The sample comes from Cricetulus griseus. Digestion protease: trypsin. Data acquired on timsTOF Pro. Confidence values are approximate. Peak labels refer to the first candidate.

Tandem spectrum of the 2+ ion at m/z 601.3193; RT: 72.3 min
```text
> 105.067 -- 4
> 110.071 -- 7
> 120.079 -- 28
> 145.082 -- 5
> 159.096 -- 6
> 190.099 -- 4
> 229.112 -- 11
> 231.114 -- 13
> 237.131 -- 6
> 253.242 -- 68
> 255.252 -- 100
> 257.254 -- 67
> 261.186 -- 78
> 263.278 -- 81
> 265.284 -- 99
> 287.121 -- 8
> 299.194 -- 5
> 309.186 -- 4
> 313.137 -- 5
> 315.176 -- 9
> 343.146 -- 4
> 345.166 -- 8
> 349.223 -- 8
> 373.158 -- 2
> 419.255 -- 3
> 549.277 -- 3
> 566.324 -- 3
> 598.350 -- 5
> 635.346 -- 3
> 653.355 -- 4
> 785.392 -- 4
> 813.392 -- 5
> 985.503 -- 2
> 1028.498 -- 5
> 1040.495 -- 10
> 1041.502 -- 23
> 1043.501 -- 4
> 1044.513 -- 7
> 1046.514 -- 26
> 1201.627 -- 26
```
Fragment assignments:
| m/z | ion |
|---|---|
| 120.079 | F immonium |
| 419.255 | b(1) |
| 549.277 | y(4) |
| 566.324 | b(2) |
| 635.346 | b(3)-H2O |
| 653.355 | b(3) |
| 785.392 | a(4) |
| 813.392 | b(4) |
| 1201.627 | prec |
First choice: [TMTpro]-NFSC[Carbamidomethyl]LTR
Estimated confidence: 40%
Lower-ranked matches: other (60%)
Observed mass: 1200.624 Da